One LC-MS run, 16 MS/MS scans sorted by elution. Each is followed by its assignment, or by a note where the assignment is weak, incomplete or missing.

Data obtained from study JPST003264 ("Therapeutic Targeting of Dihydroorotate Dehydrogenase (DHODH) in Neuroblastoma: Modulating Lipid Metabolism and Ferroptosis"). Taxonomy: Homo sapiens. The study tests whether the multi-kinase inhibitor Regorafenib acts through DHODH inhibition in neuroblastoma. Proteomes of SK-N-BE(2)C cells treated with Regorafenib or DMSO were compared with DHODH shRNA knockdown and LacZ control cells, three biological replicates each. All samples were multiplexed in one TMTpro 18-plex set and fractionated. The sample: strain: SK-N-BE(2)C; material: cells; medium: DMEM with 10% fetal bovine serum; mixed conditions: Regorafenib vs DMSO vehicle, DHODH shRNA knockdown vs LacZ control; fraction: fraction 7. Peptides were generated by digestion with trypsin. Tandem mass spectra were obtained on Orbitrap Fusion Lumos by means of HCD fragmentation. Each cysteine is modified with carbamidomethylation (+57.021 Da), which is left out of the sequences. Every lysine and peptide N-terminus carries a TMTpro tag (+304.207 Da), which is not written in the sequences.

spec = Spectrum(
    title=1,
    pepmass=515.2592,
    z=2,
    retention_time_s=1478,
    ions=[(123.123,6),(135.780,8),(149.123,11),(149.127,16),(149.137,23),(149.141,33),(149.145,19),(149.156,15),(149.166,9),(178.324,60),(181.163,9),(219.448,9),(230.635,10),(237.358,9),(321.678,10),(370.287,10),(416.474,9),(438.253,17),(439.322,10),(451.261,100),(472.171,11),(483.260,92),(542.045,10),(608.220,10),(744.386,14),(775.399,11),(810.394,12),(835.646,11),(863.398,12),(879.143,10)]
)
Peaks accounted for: -
Possible identities: unknown

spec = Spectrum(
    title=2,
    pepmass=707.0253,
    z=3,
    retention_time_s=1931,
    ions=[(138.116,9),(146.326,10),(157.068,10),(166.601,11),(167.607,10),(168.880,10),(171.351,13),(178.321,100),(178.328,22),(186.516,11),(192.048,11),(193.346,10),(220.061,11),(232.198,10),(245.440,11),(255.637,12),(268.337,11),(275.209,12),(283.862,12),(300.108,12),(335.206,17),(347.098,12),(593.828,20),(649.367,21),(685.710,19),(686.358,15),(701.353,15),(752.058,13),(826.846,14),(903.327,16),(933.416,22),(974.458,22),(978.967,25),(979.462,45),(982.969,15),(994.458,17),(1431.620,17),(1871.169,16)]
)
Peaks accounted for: -
Possible identities: none found

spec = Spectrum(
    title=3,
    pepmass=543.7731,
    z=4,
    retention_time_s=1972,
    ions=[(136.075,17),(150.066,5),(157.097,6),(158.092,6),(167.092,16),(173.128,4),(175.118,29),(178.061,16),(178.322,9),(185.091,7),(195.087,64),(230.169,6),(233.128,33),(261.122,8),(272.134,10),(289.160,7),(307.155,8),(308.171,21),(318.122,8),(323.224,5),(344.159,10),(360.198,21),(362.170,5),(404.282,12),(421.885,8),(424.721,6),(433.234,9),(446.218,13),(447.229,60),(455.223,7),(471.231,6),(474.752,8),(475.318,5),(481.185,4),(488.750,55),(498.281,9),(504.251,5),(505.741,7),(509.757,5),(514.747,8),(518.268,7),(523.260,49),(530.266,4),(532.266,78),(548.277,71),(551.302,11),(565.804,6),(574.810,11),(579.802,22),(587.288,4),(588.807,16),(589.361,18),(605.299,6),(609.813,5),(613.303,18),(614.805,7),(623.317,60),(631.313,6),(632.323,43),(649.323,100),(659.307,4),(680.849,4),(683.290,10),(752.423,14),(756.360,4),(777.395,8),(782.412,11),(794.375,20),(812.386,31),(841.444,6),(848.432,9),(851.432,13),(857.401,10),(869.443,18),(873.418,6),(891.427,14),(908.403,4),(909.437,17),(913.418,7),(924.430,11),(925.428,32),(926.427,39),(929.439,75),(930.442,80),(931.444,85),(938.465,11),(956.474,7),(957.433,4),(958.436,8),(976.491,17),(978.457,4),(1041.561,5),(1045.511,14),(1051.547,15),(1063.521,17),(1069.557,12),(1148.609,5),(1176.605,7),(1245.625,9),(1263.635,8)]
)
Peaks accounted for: -
Possible identities: unidentified

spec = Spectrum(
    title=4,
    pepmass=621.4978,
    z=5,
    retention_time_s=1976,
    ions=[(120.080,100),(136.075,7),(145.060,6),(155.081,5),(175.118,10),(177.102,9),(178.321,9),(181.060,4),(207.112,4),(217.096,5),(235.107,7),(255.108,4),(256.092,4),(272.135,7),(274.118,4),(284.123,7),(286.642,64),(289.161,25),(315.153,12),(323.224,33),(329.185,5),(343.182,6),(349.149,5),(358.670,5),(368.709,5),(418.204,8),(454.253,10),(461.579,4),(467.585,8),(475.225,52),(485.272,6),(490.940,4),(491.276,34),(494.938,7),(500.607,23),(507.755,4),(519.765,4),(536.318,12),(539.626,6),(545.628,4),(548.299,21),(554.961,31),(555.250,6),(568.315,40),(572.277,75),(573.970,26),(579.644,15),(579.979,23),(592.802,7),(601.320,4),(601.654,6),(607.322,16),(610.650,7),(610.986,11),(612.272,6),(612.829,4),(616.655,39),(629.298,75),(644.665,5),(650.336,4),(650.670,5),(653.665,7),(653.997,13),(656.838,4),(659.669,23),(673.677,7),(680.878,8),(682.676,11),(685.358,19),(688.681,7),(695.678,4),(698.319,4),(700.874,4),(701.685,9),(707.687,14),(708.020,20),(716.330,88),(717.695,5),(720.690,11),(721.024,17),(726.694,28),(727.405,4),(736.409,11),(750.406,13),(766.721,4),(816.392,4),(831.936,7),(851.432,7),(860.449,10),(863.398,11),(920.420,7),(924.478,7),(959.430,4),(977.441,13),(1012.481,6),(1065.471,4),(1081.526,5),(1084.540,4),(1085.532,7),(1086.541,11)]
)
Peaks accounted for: -
Possible identities: unidentified

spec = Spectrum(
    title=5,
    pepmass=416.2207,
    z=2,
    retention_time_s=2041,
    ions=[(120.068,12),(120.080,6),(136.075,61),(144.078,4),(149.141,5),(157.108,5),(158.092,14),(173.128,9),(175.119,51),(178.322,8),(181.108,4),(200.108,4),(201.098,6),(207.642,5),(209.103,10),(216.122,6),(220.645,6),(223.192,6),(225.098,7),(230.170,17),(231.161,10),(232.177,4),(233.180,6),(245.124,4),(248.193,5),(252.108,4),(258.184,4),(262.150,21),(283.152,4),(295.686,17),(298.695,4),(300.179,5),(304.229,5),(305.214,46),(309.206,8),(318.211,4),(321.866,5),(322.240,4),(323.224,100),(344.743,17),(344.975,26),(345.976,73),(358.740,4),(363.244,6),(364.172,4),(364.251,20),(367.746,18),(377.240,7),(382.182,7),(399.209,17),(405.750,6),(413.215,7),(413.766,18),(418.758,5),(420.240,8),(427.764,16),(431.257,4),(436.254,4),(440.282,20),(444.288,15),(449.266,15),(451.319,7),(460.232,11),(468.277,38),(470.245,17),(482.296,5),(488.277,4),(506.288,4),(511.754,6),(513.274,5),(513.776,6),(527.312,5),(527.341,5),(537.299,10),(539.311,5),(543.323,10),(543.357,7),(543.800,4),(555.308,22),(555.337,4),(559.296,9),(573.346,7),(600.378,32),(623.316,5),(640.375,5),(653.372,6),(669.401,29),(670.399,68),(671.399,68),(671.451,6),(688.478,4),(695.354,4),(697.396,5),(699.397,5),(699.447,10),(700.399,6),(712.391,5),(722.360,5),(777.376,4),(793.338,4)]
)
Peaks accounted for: -
Possible identities: no peptide assigned

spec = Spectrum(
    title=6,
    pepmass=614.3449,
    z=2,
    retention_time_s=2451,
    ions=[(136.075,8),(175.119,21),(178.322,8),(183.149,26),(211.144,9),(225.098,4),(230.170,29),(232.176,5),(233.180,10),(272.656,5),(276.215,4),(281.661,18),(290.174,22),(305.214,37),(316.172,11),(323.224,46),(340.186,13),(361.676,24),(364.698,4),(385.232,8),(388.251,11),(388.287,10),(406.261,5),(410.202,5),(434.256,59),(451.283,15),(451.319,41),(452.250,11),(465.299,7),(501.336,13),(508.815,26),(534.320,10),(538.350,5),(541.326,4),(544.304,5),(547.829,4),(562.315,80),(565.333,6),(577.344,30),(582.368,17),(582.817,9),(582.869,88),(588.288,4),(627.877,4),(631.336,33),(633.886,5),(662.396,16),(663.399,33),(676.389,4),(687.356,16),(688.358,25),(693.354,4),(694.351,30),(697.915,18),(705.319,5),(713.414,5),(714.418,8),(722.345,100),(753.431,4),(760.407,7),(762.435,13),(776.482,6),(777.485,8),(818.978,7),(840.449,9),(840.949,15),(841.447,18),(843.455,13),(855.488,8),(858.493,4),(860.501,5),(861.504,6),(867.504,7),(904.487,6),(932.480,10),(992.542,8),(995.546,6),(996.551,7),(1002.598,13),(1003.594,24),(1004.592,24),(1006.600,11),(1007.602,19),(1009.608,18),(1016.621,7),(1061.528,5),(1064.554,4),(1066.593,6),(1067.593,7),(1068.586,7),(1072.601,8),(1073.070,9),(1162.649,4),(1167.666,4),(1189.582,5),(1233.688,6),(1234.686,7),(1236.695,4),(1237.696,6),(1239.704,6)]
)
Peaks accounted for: -
Possible identities: no peptide assigned

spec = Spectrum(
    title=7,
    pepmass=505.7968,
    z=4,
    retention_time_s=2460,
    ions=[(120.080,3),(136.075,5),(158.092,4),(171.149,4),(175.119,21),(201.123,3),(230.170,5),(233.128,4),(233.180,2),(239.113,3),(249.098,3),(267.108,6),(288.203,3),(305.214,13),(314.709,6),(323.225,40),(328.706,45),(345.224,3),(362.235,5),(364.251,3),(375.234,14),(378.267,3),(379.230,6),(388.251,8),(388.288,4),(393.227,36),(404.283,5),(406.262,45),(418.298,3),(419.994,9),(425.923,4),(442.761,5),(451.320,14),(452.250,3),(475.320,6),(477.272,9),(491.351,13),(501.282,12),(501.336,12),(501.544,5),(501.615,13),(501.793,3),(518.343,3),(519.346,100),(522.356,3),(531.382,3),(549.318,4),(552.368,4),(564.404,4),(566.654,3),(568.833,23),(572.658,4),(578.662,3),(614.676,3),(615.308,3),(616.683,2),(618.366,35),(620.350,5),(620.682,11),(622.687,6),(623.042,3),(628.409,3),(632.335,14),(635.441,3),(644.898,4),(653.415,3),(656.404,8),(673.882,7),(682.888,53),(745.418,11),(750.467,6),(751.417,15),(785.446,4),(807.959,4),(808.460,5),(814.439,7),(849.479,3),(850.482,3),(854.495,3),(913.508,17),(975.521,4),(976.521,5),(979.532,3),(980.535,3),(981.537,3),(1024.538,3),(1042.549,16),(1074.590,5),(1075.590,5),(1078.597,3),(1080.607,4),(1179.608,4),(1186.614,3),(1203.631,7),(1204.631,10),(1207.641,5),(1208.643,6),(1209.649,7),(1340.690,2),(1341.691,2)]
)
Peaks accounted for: -
Possible identities: none found

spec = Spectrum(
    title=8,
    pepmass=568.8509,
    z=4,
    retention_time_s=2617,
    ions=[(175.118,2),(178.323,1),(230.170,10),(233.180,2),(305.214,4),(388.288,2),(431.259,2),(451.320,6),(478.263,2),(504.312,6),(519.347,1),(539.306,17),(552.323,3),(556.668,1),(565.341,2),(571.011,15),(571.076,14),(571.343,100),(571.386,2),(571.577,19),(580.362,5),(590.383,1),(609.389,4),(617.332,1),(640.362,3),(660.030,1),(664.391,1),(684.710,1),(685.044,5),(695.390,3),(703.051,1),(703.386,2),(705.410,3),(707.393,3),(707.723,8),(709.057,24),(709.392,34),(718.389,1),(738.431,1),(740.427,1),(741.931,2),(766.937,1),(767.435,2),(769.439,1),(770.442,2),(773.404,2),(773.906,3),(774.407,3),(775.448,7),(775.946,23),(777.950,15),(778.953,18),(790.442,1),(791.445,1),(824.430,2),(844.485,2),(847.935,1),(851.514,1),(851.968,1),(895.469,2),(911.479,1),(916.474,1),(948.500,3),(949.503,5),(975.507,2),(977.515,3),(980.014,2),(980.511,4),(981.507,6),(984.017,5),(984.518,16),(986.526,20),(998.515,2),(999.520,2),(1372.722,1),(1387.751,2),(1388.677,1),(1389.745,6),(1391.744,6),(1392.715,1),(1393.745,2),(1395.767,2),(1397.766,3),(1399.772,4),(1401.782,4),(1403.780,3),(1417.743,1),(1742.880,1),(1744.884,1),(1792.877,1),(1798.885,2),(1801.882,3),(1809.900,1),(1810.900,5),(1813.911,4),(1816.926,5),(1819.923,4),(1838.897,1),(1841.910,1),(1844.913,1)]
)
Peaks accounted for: -
Possible identities: no confident match

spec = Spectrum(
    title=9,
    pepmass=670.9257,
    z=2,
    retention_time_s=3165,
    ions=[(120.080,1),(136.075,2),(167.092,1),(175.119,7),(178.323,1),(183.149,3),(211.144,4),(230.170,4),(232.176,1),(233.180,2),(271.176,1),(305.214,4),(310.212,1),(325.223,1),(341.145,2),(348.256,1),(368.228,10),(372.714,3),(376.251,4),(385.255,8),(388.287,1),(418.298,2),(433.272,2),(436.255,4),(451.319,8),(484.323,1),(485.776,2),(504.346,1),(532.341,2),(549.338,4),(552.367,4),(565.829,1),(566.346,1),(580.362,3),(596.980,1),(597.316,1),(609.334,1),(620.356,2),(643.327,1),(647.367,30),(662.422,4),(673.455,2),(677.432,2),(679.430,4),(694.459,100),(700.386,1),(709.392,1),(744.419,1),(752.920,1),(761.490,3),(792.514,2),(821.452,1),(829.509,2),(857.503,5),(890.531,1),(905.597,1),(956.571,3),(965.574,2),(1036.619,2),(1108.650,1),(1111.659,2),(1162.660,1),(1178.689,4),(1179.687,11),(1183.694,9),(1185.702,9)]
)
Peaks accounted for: -
Possible identities: unknown
A peptide near this m/z would explain some peaks: AGVDPLVPLR (2+), giving y1 175.119, y3 385.255, b2 433.272, y4 484.323, b3 532.341, b4 647.367, y6 694.459, b5 744.419, b6 857.503, b7 956.571, y9 965.574

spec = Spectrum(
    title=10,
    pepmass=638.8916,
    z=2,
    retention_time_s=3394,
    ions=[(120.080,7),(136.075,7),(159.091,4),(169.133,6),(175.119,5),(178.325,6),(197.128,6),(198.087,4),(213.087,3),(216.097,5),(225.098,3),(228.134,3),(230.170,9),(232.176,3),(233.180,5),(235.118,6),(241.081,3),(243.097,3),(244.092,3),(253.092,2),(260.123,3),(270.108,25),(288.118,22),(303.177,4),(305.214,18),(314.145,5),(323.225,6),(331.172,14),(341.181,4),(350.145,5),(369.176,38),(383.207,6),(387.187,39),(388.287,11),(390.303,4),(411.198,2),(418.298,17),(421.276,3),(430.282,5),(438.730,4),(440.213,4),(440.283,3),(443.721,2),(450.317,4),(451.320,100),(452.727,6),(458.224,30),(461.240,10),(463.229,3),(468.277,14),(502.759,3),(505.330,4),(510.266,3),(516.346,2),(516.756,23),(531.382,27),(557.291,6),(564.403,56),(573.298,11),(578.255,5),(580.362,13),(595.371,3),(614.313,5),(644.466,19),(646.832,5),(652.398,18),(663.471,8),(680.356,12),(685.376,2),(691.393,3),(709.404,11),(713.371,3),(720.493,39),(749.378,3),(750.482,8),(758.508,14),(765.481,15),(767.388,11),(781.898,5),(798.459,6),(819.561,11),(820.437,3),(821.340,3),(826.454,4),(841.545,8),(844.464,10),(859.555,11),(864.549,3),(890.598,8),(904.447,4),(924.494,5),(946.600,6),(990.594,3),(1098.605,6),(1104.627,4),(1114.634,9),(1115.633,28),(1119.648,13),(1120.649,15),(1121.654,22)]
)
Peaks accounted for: -
Possible identities: no peptide assigned

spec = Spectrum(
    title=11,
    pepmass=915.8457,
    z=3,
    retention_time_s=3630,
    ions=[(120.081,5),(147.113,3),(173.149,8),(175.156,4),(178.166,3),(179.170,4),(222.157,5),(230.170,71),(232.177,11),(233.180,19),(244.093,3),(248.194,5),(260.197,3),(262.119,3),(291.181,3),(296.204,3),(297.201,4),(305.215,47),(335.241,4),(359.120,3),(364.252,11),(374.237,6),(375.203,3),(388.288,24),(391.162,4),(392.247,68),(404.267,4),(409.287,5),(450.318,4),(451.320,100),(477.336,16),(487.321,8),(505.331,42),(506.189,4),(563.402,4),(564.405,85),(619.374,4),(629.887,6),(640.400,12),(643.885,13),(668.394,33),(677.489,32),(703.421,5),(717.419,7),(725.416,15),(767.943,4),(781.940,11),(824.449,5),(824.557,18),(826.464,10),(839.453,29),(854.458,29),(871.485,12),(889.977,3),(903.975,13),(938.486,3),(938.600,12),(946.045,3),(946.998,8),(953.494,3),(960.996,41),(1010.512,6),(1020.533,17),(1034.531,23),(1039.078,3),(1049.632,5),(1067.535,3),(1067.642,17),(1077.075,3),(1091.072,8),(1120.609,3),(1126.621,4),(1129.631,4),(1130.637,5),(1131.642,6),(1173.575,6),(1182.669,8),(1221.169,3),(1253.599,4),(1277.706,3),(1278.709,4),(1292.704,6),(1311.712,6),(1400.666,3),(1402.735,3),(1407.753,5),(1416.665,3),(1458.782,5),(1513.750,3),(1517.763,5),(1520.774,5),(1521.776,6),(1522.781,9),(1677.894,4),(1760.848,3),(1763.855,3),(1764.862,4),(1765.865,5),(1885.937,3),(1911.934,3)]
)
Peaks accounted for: -
Possible identities: unassigned
A peptide near this m/z would explain some peaks: SIYGEKFEDENFILK (3+), giving y1 451.320, b2 505.331, y2 564.405, b3 668.394, y3 677.489, b4 725.416, y4 824.557, b5 854.458, y5 938.600, y6 1067.642, y7 1182.669, y8 1311.712, y9 1458.782, b9 1677.894

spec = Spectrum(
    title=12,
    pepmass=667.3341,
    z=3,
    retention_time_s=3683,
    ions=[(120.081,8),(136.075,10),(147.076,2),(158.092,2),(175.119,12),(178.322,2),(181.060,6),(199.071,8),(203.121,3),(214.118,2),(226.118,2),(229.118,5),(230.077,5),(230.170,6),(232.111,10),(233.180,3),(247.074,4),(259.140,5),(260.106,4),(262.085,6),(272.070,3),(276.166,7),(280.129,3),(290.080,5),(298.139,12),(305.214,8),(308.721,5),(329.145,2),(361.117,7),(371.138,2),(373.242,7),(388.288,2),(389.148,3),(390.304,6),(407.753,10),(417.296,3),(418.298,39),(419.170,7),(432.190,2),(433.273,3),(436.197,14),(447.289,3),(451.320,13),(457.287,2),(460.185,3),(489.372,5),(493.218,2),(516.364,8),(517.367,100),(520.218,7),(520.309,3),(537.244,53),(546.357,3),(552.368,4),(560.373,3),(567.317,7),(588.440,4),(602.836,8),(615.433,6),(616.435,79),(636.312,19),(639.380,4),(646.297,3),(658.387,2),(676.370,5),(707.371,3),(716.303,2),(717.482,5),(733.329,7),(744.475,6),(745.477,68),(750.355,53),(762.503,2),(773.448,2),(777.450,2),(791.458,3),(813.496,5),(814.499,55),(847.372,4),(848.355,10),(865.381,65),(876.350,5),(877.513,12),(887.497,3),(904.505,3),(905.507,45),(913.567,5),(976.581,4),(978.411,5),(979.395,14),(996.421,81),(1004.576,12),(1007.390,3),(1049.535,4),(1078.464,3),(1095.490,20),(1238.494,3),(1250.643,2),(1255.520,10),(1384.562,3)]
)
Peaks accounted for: -
Possible identities: unknown

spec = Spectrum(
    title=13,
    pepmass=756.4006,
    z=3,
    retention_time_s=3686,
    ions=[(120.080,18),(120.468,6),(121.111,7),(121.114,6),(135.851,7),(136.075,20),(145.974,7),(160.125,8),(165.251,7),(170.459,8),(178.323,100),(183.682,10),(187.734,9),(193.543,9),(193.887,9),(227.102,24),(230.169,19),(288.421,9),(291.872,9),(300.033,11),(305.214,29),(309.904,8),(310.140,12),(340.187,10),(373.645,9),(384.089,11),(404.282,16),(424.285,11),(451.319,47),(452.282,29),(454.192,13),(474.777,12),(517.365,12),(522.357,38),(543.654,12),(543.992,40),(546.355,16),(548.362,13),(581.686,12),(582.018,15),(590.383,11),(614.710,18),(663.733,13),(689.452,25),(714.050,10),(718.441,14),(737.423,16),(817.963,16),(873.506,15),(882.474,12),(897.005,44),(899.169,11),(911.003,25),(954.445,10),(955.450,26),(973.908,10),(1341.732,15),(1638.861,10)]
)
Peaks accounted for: -
Possible identities: not identified

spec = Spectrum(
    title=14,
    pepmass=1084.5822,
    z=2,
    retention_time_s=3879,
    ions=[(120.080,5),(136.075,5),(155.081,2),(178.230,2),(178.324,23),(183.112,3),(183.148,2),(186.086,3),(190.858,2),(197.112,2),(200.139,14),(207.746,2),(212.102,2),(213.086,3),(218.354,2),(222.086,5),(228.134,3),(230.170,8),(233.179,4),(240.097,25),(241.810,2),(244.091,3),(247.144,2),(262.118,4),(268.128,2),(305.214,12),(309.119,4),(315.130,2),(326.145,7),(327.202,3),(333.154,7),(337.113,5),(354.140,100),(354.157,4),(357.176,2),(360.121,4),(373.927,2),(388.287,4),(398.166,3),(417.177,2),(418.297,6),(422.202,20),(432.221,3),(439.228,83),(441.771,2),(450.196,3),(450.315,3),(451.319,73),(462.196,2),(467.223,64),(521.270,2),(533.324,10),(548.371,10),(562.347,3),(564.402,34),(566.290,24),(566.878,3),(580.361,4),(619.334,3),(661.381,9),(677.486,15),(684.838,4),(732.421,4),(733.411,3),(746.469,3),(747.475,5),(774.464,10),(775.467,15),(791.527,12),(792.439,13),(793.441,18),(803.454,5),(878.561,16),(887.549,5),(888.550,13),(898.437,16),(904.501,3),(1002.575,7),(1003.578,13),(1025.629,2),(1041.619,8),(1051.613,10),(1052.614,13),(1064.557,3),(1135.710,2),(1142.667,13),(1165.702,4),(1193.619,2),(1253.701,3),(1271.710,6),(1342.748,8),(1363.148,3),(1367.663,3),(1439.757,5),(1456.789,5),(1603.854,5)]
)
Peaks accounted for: -
Possible identities: unidentified

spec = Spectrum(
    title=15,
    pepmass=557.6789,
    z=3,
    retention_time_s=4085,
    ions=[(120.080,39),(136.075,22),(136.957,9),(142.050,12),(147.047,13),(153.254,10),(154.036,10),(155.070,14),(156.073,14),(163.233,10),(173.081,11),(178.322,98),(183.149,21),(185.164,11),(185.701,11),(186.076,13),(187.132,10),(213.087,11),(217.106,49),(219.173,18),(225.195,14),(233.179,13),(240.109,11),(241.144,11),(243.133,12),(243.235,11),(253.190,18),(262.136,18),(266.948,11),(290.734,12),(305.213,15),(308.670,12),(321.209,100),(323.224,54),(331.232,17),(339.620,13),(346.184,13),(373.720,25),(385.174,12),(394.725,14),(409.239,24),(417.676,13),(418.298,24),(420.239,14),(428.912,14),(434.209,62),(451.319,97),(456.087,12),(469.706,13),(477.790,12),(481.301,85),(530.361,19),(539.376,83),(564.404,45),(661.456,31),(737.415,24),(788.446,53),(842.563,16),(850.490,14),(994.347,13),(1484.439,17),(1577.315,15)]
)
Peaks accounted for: -
Possible identities: unassigned

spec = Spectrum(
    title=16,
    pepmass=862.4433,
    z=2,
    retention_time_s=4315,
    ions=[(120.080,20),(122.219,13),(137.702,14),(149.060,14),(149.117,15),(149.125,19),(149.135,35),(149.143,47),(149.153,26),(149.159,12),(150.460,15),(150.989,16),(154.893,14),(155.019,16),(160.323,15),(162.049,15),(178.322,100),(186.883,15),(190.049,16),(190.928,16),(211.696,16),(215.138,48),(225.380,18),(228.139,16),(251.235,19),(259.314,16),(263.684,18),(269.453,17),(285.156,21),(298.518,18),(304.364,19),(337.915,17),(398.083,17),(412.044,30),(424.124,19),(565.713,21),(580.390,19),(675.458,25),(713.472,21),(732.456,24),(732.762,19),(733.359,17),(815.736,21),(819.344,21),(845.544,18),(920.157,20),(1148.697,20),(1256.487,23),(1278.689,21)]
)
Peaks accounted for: -
Possible identities: unknown